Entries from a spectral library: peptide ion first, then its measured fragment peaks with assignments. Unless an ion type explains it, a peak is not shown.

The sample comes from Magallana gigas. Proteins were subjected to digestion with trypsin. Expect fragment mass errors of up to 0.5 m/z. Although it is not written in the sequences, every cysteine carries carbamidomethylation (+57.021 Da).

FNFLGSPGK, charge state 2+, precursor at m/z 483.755
{245.19, 9.2} b2-NH3
{262.21, 43.2} b2
{301.31, 18.8} y3
{388.40, 12.0} y4
{409.34, 36.7} b3
{427.37, 6.9} y5-H2O
{445.40, 100.0} y5
{446.39, 11.8} y5 isotope
{474.53, 62.2} precursor-H2O++
{494.34, 8.4} a4
{505.27, 10.3} b4-NH3
{522.30, 18.8} b4
{558.38, 53.0} y6
{559.38, 11.9} y6 isotope
{649.37, 5.3} b6-NH3
{666.41, 8.1} b6
{705.46, 90.7} y7
{706.43, 32.9} y7 isotope
{819.51, 5.6} y8
Posterior probability: 0.99

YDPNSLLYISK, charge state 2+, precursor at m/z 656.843
{279.18, 4.8} b2
{517.89, 100.0} y9++
{623.43, 3.9} y5
{624.54, 1.8} y5 isotope
{647.51, 12.0} precursor-H2O++
{736.57, 2.1} y6
{803.23, 4.0} b7
{804.27, 1.7} b7 isotope
{823.39, 2.9} y7
{937.57, 2.2} y8
{1034.56, 17.1} y9
{1035.53, 7.0} y9 isotope
{1079.57, 2.3} b9
Posterior probability: 0.99

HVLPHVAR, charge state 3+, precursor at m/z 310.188
{110.22, 57.8} imm H
{175.20, 9.8} y1
{209.23, 11.1} a2
{237.26, 13.3} b2
{241.84, 20.7} y4++
{246.27, 39.4} y2
{290.46, 43.1} y5++
{292.70, 93.7} b5++
{328.33, 9.9} y3-NH3
{332.30, 6.1} b3-H2O
{342.43, 25.3} b6++
{345.31, 100.0} y3
{350.39, 16.2} b3
{396.45, 13.4} y7++
{447.27, 21.9} b4
{482.26, 10.3} y4
{579.31, 9.1} y5
{584.33, 5.9} b5
Posterior probability: 0.99

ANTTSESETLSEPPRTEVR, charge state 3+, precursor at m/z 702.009
{274.25, 6.0} y2
{427.78, 28.0} y7++
{535.86, 13.3} y9++
{592.45, 8.7} y10++
{678.37, 55.6} y18+++
{751.08, 45.0} y13++
{815.62, 41.5} y14++
{859.10, 100.0} y15++
{907.06, 20.6} b17-H2O++
{909.61, 87.1} y16++
{951.13, 14.6} y17-H2O++
{960.11, 82.1} y17++
Posterior probability: 0.99